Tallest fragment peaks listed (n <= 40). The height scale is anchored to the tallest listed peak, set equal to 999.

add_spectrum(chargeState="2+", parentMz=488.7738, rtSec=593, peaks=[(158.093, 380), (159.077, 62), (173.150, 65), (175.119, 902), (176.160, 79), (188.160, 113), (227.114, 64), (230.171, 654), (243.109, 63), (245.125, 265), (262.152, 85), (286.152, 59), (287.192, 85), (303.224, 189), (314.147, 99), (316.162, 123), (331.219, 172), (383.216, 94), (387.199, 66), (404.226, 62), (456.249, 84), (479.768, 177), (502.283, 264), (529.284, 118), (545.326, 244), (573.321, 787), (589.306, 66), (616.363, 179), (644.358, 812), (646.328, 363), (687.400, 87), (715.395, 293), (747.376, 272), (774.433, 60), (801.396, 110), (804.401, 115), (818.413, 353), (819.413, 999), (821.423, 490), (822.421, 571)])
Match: (+229.16)-TGGGAAASR
P(correct): 99%
Modifications: a TMT 6/10/11-plex tag on the N-terminus
Mass error: +3.1 ppm
Bond coverage: 7 of 8
Order taken from the database: none
Explained peaks:
y1	175.119
y2	262.152
y4	404.226
y7	589.306
y8	646.328
b1	331.219
b4	502.283
b5	573.321
b6	644.358
b7	715.395
y1-NH3	158.093
y2-NH3	245.125
y3-NH3	316.162
y4-NH3	387.199
y7-H2O++	286.152
a1	303.224
a5	545.326
a6	616.363
a7	687.400
p-H2O++	479.768
int. AS	159.077
int. GGGA	243.109
intact tag	230.171

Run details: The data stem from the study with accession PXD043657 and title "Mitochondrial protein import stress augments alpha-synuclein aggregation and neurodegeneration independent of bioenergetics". Taxon: Mus musculus. Experimental condition: material: spinal cord, Triton X-100 insoluble fraction; extract: 0.5% Triton X-100 insoluble fraction. The digest was prepared with trypsin. Data acquired on Orbitrap Fusion Lumos.